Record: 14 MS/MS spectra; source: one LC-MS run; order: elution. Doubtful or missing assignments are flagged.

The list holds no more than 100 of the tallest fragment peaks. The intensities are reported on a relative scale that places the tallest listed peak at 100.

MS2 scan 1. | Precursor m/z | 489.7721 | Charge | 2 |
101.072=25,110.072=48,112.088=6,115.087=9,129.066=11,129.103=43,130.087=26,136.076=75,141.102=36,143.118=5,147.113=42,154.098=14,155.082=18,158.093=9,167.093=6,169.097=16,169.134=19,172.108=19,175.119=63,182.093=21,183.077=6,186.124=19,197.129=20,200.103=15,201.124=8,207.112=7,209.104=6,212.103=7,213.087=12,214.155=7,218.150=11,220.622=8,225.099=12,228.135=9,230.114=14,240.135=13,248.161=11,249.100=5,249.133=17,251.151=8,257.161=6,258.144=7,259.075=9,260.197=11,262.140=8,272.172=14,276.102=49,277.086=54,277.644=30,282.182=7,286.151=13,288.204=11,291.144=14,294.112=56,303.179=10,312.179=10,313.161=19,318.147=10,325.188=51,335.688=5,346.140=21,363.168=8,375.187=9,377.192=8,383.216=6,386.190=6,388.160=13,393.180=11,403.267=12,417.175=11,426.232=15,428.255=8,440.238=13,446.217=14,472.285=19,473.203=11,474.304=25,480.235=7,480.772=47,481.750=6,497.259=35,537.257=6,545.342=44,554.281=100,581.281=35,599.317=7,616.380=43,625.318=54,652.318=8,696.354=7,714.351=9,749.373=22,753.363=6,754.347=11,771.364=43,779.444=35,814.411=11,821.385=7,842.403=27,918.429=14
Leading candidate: QAYAAAK(cam)AK
Probability: 0.90
Alternatives: nothing close
Annotated peaks: y1 at 147.113; y2 at 218.150; y3 at 403.267; y4 at 474.304; y5 at 545.342; y6 at 616.380; y7 at 779.444; b2 at 200.103; b3 at 363.168; y1-H2O at 129.103; y1-NH3 at 130.087; y2-NH3 at 201.124; b2-H2O at 182.093; b2-NH3 at 183.077; b3-NH3 at 346.140; b4-NH3 at 417.175; a1 at 101.072; a2 at 172.108; parent-H2O 2+ at 480.772; immonium Y at 136.076

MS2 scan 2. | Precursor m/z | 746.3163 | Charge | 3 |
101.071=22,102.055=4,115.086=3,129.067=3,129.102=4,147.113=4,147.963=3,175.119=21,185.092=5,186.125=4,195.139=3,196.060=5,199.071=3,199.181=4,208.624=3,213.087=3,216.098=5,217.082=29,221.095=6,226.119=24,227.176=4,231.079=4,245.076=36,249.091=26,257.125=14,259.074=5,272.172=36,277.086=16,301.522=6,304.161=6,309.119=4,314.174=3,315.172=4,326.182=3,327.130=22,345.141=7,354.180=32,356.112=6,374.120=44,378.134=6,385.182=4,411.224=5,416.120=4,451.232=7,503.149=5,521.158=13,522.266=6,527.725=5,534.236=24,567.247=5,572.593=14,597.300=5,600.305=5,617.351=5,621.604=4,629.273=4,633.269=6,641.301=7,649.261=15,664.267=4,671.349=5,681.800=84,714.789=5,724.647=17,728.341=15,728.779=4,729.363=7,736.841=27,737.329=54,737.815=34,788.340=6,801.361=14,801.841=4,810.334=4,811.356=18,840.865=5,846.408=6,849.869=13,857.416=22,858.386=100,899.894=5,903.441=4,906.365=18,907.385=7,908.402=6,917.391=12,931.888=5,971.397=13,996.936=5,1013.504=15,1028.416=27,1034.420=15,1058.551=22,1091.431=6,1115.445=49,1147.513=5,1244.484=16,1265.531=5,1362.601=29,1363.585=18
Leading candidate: DEEM(ox)PQQPPNHEEEEEPR via the M+1 peak
Probability: 0.90
Alternatives: nothing close
Annotated peaks: y1 at 175.119; y2 at 272.172; y6 at 788.340; y7 at 917.391; y8 2+ at 527.725; y10 at 1265.531; y10 2+ at 633.269; y11 at 1362.601; y11 2+ at 681.800; y14 2+ at 858.386; y15 2+ at 931.888; y15 3+ at 621.604; b2 at 245.076; b3 at 374.120; b4 at 521.158; b8 at 971.397; y5-H2O at 641.301; y12-NH3 2+ at 737.329; y14-NH3 2+ at 849.869; b3-H2O at 356.112; b4-H2O at 503.149; b8-CH4SO at 907.385; a2 at 217.082; parent-CH4SO 3+ at 724.647; PQ internal at 226.119; EM(ox)-CO internal at 249.091; QQ internal at 257.125; EM(ox)-H2O internal at 259.074; EM(ox) internal at 277.086; PQQ internal at 354.180; PQQP internal at 451.232; immonium Q at 101.071; immonium E at 102.055

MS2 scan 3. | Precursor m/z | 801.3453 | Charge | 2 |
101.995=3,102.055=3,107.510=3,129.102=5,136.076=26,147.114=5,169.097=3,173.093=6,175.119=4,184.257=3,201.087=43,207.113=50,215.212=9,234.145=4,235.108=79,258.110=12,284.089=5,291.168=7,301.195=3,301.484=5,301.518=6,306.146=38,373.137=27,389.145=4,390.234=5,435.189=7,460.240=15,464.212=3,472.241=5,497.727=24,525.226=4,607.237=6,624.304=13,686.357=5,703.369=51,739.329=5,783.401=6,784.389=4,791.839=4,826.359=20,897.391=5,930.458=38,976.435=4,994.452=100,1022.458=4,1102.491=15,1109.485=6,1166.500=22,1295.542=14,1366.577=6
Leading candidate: AYAEGDPASDSM(ox)VGSK via the M+1 peak
Probability: 0.99
Alternatives: nothing close
Annotated peaks: y1 at 147.114; y2 at 234.145; y3 at 291.168; y4 at 390.234; y6 at 624.304; y7 at 739.329; y8 at 826.359; y9 at 897.391; y10 at 994.452; y10 2+ at 497.727; y11 at 1109.485; y12 at 1166.500; y13 at 1295.542; y14 at 1366.577; b2 at 235.108; b3 at 306.146; b4 at 435.189; b6 at 607.237; y1-H2O at 129.102; y10-CH4SO at 930.458; y10-H2O at 976.435; a2 at 207.113; parent-H2O 2+ at 791.839; PA internal at 169.097; AE-CO internal at 173.093; AE internal at 201.087; AEG internal at 258.110; AEGD internal at 373.137; immonium E at 102.055; immonium Y at 136.076

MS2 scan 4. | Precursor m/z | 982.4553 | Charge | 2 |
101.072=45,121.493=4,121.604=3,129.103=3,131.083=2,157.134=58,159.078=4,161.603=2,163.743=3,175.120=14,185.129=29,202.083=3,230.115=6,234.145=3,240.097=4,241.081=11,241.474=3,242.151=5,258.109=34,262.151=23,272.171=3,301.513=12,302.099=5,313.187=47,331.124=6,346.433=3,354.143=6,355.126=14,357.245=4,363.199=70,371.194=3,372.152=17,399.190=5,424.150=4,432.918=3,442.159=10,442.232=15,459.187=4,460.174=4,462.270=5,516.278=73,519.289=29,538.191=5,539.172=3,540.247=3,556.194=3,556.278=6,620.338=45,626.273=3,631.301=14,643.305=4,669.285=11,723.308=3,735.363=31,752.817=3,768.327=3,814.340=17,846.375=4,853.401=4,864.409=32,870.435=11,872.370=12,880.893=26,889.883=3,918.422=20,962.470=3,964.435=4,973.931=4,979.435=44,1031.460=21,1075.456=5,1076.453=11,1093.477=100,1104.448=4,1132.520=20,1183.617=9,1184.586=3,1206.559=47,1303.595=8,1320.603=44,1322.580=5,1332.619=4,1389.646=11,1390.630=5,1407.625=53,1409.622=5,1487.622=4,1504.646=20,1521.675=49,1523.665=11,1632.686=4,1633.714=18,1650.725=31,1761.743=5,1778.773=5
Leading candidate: AIQENSNLNDEDTGVTSR via the M+1 peak
Probability: 0.99
Alternatives: nothing close
Annotated peaks: y1 at 175.120; y2 at 262.151; y3 at 363.199; y4 at 462.270; y5 at 519.289; y6 at 620.338; y7 at 735.363; y8 at 864.409; y9 at 979.435; y10 at 1093.477; y11 at 1206.559; y12 at 1320.603; y13 at 1407.625; y14 at 1521.675; y15 at 1650.725; y16 at 1778.773; b2 at 185.129; b3 at 313.187; b4 at 442.232; b5 at 556.278; b6 at 643.305; b8 at 870.435; y10-H2O at 1075.456; y10-NH3 at 1076.453; y14-NH3 at 1504.646; y15-NH3 at 1633.714; y16-NH3 at 1761.743; y16-H2O 2+ at 880.893; b6-NH3 at 626.273; b8-NH3 at 853.401; a2 at 157.134; TG-CO internal at 131.083; TG internal at 159.078; NS internal at 202.083; QE-CO internal at 230.115; QE-H2O internal at 240.097; IQ internal at 242.151; QE internal at 258.109; ENS internal at 331.124; QEN-H2O internal at 354.143; IQE internal at 371.194; QEN internal at 372.152; QENS internal at 459.187; immonium Q at 101.072

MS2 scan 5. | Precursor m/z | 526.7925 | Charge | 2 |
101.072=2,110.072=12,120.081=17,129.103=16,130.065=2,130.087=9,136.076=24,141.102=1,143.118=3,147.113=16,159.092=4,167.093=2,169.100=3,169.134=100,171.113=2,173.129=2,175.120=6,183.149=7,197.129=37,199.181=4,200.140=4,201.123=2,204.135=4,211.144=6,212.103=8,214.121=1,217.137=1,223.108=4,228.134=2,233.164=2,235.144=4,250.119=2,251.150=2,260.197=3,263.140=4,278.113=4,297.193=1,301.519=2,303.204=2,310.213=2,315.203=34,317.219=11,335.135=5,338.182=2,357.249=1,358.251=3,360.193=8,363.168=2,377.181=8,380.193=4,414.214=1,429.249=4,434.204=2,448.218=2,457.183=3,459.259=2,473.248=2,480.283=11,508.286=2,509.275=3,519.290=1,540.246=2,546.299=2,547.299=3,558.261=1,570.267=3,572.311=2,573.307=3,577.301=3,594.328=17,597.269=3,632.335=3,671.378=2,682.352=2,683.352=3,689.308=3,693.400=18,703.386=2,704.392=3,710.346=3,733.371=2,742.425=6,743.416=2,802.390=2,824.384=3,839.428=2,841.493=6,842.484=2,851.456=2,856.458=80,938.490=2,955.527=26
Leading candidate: PVYVNYGLK
Probability: 0.99
Alternatives: nothing close
Annotated peaks: y1 at 147.113; y2 at 260.197; y3 at 317.219; y4 at 480.283; y5 at 594.328; y6 at 693.400; y7 at 856.458; y8 at 955.527; b2 at 197.129; b3 at 360.193; b4 at 459.259; b5 at 573.307; y1-H2O at 129.103; y1-NH3 at 130.087; y5-NH3 at 577.301; y7-NH3 at 839.428; a2 at 169.134; GL-CO internal at 143.118; GL internal at 171.113; VN internal at 214.121; VY-CO internal at 235.144; NY-CO internal at 250.119; VY internal at 263.140; NY internal at 278.113; NYG internal at 335.135; YVN internal at 377.181; VNYG internal at 434.204; NYGL internal at 448.218; YVNY internal at 540.246; immonium Y at 136.076

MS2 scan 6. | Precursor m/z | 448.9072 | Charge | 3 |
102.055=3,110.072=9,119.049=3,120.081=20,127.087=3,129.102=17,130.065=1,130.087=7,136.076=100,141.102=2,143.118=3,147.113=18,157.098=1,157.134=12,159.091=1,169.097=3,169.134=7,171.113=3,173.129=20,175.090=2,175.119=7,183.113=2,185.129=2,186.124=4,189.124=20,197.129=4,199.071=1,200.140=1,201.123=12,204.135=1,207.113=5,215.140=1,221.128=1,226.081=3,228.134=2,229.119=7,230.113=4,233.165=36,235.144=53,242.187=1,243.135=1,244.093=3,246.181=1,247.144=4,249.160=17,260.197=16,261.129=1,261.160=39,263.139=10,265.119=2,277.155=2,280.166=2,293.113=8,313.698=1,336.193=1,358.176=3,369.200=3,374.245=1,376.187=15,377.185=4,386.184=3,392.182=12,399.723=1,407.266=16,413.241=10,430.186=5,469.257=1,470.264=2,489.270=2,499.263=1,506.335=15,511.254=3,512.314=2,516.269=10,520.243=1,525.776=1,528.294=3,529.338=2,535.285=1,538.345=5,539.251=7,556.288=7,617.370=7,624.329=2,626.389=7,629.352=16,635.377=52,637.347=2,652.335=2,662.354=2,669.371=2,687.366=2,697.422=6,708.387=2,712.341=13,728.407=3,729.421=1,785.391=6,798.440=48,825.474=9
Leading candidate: YIENPVLFH(cam)R
Probability: 0.75
Alternatives: AIQSYFEVFLK (confidence 0.10)
Annotated peaks under the best match: y1 at 175.119; y2 at 369.200; y3 at 516.269; y4 at 629.352; y6 at 825.474; y6 2+ at 413.241; y7 2+ at 470.264; b2 at 277.155; b4 at 520.243; y8-H2O 2+ at 525.776; a2 at 249.160; immonium E at 102.055; immonium H at 110.072; immonium F at 120.081; immonium Y at 136.076

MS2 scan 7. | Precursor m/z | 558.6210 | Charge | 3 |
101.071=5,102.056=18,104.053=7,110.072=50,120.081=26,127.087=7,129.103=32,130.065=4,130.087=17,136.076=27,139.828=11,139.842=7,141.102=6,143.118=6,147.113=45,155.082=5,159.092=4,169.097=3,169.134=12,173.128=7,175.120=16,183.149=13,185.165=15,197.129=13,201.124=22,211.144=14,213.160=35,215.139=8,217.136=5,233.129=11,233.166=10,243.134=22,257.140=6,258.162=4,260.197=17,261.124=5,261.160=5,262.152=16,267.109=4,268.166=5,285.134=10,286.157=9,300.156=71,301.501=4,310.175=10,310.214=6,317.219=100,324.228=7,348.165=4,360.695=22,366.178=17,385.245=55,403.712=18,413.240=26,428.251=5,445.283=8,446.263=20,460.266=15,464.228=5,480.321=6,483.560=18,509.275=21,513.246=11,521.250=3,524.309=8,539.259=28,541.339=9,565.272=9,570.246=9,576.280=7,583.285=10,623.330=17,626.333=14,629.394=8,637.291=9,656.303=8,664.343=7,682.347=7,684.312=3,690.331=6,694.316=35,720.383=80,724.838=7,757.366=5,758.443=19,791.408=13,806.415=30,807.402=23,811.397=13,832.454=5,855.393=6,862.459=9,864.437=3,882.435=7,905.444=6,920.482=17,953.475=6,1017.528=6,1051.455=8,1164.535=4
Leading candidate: GTHSVTVEAAPYWVR via the M+1 peak
Probability: 0.99
Alternatives: nothing close
Annotated peaks: y1 at 175.120; y3 at 460.266; y4 at 623.330; y5 at 720.383; y5 2+ at 360.695; y7 at 862.459; b6 at 583.285; b7 at 682.347; b8 at 811.397; b9 at 882.435; b10 at 953.475; b5-H2O at 464.228; b6-H2O at 565.272; b7-H2O at 664.343; VEA internal at 300.156; immonium E at 102.056; immonium H at 110.072; immonium Y at 136.076; immonium W at 159.092

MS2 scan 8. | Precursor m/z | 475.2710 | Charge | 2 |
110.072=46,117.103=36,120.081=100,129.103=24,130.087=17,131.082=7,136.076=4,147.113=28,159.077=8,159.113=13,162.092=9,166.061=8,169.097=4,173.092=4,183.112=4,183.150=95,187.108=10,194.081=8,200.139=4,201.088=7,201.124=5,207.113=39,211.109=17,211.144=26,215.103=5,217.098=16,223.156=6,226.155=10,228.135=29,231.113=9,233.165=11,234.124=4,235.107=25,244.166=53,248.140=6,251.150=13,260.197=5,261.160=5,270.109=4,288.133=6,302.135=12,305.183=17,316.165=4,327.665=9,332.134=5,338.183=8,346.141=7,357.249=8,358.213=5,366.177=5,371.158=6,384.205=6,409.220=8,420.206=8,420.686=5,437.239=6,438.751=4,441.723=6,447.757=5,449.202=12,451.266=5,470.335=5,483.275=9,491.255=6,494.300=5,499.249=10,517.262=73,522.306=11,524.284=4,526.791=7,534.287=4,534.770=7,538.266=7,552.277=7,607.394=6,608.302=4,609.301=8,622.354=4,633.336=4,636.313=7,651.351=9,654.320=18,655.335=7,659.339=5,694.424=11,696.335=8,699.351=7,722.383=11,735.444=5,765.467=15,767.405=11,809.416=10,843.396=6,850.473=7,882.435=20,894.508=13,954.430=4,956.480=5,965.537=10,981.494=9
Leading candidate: VDIQAYLK
Probability: 0.85
Alternatives: nothing close
Annotated peaks: y1 at 147.113; y2 at 260.197; y4 at 494.300; y5 at 622.354; y6 at 735.444; y7 at 850.473; b2 at 215.103; y1-H2O at 129.103; y1-NH3 at 130.087; a2 at 187.108; immonium Y at 136.076

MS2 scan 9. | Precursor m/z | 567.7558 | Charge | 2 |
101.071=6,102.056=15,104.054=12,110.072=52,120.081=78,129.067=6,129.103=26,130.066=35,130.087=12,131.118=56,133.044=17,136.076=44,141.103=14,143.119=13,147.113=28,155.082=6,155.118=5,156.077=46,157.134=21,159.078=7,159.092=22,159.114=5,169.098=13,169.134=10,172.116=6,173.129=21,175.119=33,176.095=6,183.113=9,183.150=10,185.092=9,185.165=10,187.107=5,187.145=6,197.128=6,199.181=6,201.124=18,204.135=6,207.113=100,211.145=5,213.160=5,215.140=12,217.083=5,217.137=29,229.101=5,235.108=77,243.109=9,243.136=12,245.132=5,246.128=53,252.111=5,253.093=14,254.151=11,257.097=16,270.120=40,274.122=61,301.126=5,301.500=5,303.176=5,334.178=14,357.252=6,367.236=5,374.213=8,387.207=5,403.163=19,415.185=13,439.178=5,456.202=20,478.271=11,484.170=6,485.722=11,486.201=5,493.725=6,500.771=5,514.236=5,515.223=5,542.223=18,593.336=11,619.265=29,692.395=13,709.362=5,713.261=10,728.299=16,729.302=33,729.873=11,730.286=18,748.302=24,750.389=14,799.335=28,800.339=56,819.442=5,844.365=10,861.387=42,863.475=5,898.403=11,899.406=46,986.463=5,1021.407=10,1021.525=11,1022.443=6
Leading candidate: IC(cam)LEYWNH
Probability: 0.99
Alternatives: nothing close
Annotated peaks: y1 at 156.077; y2 at 270.120; y3 at 456.202; y4 at 619.265; y5 at 748.302; y6 at 861.387; y7 at 1021.407; b2 at 274.122; b3 at 387.207; y2-H2O at 252.111; y2-NH3 at 253.093; y3-NH3 at 439.178; y5-H2O at 730.286; y6-NH3 at 844.365; a2 at 246.128; C(cam)LE internal at 403.163; immonium E at 102.056; immonium H at 110.072; immonium C(cam) at 133.044; immonium Y at 136.076; immonium W at 159.092

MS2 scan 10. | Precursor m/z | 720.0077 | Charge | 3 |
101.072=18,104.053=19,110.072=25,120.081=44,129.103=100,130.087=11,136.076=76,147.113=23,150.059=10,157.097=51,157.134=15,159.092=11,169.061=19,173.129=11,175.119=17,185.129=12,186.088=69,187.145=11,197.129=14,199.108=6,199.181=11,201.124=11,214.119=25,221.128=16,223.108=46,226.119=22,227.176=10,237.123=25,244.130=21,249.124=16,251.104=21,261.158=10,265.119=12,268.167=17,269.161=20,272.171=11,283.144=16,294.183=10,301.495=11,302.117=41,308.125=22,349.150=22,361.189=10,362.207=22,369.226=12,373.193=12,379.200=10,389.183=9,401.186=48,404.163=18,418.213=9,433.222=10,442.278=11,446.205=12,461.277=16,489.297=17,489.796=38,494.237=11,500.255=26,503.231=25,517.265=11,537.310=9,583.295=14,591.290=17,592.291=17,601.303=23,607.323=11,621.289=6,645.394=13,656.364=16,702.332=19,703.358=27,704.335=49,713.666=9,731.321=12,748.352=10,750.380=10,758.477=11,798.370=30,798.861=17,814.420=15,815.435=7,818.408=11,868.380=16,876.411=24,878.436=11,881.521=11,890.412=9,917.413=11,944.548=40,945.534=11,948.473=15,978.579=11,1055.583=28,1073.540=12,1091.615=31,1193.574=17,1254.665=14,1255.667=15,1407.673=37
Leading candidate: GVSYGVGMPTDLLHHQAGSTM
Probability: 0.90
Alternatives: nothing close
Annotated peaks: y1 at 150.059; y2 at 251.104; y7 at 731.321; y8 at 868.380; y13 at 1407.673; y13 2+ at 704.335; y15 2+ at 798.370; y17 2+ at 876.411; b2 at 157.097; b3 at 244.130; b3-H2O at 226.119; b4-H2O at 389.183; b5-H2O at 446.205; a2 at 129.103; GVG internal at 214.119; SYG internal at 308.125; immonium Q at 101.072; immonium M at 104.053; immonium H at 110.072; immonium Y at 136.076

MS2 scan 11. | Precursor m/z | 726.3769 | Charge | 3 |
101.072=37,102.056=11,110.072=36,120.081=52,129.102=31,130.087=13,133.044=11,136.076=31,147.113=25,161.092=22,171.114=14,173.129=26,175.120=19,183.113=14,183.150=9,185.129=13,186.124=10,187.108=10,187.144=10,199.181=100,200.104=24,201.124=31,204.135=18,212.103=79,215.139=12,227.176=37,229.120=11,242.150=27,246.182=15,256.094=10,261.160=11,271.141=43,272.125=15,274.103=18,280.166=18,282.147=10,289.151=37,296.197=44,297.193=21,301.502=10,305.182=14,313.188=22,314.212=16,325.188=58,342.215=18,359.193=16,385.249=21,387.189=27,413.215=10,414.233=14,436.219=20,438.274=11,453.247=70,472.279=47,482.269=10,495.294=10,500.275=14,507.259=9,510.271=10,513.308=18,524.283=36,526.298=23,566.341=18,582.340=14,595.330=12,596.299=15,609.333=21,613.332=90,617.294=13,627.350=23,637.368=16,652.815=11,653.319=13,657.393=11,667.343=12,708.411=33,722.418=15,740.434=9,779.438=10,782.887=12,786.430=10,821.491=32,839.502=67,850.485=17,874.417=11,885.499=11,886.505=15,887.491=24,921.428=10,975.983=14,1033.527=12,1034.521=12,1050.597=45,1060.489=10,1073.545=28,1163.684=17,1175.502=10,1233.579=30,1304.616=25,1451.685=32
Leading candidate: LLGTDLIFAC(cam)GETEK(cam)PEVK
Probability: 0.90
Alternatives: nothing close
Annotated peaks: y1 at 147.113; y2 at 246.182; y4 at 472.279; y5 at 657.393; y6 at 786.430; y7 at 887.491; y9 at 1073.545; y10 at 1233.579; y10 2+ at 617.294; y11 at 1304.616; y11 2+ at 652.815; y12 at 1451.685; y13 2+ at 782.887; y17 2+ at 975.983; b2 at 227.176; b4 at 385.249; b5 at 500.275; y1-H2O at 129.102; y1-NH3 at 130.087; b5-H2O at 482.269; a2 at 199.181; GTD-H2O internal at 256.094; GTD internal at 274.103; LGTD internal at 387.189; immonium E at 102.056; immonium F at 120.081; immonium C(cam) at 133.044; y11 2+ isotope at 653.319

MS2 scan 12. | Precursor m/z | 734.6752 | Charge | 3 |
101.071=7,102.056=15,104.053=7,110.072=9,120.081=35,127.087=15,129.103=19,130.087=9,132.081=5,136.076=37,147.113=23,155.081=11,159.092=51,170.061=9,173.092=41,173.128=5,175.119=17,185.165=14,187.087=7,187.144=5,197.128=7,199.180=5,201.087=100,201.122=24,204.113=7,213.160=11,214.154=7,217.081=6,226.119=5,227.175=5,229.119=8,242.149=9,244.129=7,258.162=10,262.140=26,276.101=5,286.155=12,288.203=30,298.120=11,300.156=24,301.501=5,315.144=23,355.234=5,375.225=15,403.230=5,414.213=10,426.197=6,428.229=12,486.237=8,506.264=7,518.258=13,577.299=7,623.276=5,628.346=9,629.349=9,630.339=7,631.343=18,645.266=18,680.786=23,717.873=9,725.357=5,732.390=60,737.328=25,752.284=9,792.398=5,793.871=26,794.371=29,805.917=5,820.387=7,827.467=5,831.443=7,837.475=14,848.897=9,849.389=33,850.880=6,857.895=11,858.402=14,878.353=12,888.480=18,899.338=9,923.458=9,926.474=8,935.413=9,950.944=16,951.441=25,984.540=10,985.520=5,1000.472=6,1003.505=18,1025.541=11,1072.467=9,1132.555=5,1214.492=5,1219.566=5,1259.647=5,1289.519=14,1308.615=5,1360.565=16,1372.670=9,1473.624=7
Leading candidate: AEVWQLLAGC(cam)HDNEAMLDK via the M+2 peak
Probability: 0.85
Alternatives: nothing close
Annotated peaks: y1 at 147.113; y2 at 262.140; y3 at 375.225; y4 at 506.264; y5 at 577.299; y7 at 820.387; y8 at 935.413; y9 at 1072.467; y11 at 1289.519; y11 2+ at 645.266; y12 at 1360.565; y12 2+ at 680.786; y13 2+ at 737.328; y14 2+ at 793.871; y15 2+ at 857.895; y16 2+ at 950.944; y17 2+ at 1000.472; b2 at 201.087; b3 at 300.156; b4 at 486.237; y1-H2O at 129.103; y1-NH3 at 130.087; y2-H2O at 244.129; y10-H2O at 1214.492; y15-H2O 2+ at 848.897; y15-NH3 2+ at 849.389; a2 at 173.092; LL-CO internal at 199.180; EV-CO internal at 201.122; QL-CO internal at 214.154; LL internal at 227.175; EV internal at 229.119; QL internal at 242.149; VW-CO internal at 258.162; VW internal at 286.155; WQ internal at 315.144; QLL internal at 355.234; VWQ internal at 414.213; WQL internal at 428.229; immonium Q at 101.071; immonium E at 102.056; immonium M at 104.053; immonium H at 110.072; immonium W at 159.092; y14 2+ isotope at 794.371; y15 2+ isotope at 858.402; y16 2+ isotope at 951.441

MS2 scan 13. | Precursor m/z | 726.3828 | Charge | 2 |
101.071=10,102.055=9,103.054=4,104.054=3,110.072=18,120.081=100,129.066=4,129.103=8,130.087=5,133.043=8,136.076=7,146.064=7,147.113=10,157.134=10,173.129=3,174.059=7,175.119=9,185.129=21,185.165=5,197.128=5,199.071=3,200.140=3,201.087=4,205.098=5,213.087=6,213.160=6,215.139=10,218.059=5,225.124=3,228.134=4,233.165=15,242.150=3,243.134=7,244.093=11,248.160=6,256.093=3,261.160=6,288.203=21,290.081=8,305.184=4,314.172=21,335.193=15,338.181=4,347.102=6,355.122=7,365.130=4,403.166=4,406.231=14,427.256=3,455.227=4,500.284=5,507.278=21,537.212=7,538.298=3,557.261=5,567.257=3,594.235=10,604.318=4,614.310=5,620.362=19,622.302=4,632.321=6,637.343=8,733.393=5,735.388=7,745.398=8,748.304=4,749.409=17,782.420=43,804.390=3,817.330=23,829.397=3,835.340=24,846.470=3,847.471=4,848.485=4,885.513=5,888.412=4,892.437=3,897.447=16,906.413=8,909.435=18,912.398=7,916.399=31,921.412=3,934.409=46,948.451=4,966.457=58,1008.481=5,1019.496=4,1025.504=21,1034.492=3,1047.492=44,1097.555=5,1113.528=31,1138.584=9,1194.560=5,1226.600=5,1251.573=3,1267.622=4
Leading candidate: LAQ(deam)LQDPFSLYR
Probability: 0.99
Alternatives: nothing close
Annotated peaks: y1 at 175.119; y2 at 338.181; y4 at 538.298; y6 at 782.420; y7 at 897.447; y8 at 1025.504; y9 at 1138.584; y10 at 1267.622; b2 at 185.129; b3 at 314.172; b4 at 427.256; y8-NH3 at 1008.481; b10-NH3 at 1097.555; a2 at 157.134; immonium Q at 101.071; immonium F at 120.081; immonium Y at 136.076

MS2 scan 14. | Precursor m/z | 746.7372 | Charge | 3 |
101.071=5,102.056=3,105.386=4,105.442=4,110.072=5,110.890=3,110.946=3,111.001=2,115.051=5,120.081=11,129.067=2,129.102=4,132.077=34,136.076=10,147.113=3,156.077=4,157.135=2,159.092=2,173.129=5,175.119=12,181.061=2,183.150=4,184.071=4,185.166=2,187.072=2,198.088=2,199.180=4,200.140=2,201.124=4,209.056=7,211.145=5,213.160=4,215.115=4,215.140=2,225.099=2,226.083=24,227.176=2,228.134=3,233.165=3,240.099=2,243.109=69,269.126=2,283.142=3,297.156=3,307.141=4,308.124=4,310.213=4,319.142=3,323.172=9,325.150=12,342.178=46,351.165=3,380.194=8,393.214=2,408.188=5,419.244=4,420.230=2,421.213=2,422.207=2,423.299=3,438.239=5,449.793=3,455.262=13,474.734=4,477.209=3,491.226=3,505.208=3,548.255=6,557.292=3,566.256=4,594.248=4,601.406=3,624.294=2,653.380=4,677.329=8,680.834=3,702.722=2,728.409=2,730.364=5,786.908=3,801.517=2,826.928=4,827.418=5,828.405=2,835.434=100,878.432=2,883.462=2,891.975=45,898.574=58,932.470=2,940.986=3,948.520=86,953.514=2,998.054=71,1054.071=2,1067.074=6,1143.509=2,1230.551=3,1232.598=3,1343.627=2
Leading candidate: NQVIIPLVLSPDRDEEIMR via the M+1 peak
Probability: 0.99
Alternatives: nothing close
Annotated peaks: y1 at 175.119; y3 at 419.244; y5 at 677.329; y7 2+ at 474.734; y10 2+ at 624.294; y11 2+ at 680.834; y12 2+ at 730.364; y13 2+ at 786.908; y14 2+ at 835.434; y15 2+ at 891.975; y16 2+ at 948.520; y17 2+ at 998.054; b2 at 243.109; b3 at 342.178; b4 at 455.262; y9-NH3 at 1143.509; y10-NH3 at 1230.551; y11-NH3 at 1343.627; y14-NH3 2+ at 826.928; y15-NH3 2+ at 883.462; b2-H2O at 225.099; b2-NH3 at 226.083; b3-NH3 at 325.150; b4-NH3 at 438.239; a2 at 215.115; LS-CO internal at 173.129; IP-CO internal at 183.150; VI-CO internal at 185.166; II-CO internal at 199.180; QV-CO internal at 200.140; LS internal at 201.124; IP internal at 211.145; VI internal at 213.160; II internal at 227.176; QV internal at 228.134; PLV internal at 310.213; VIIP internal at 423.299; immonium Q at 101.071; immonium E at 102.056

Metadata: Sample details: organism: Gallus gallus; fraction: high-pH fraction 7. The digest was prepared with trypsin. Fragmentation: HCD; instrument: Q Exactive.